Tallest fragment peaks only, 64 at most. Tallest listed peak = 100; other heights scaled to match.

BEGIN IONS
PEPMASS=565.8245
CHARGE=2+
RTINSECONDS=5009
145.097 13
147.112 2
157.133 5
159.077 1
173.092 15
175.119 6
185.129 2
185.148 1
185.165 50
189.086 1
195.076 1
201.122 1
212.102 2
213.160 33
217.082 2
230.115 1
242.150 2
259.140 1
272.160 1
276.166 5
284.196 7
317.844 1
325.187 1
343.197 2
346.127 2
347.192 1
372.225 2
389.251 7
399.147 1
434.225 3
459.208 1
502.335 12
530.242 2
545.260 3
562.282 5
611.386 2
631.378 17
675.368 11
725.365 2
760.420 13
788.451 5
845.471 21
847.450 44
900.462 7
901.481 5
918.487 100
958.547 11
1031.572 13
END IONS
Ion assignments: 157.133 (int LA-CO); 159.077 (int AS); 175.119 (y1); 185.129 (int LA); 185.165 (a2); 189.086 (int SE-CO); 213.160 (b2); 217.082 (int SE); 259.140 (y2-NH3); 272.160 (int LAS); 276.166 (y2); 284.196 (b3); 346.127 (int SEE); 372.225 (y3-NH3); 389.251 (y3); 459.208 (int SEEI); 502.335 (y4); 631.378 (y5); 760.420 (y6); 847.450 (y7); 918.487 (y8); 1031.572 (y9)
Ranking: {"VLASEEILTR": "99%"}
PTMs: none; Formula: C49H87N13O17; Theoretical neutral mass: 1129.6343 Da; Mass error: +0.1 ppm; Residues whose order the peaks leave open: none

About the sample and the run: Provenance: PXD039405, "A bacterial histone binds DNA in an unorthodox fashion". The protein sample was treated with trypsin for digestion. Dissociation method: HCD.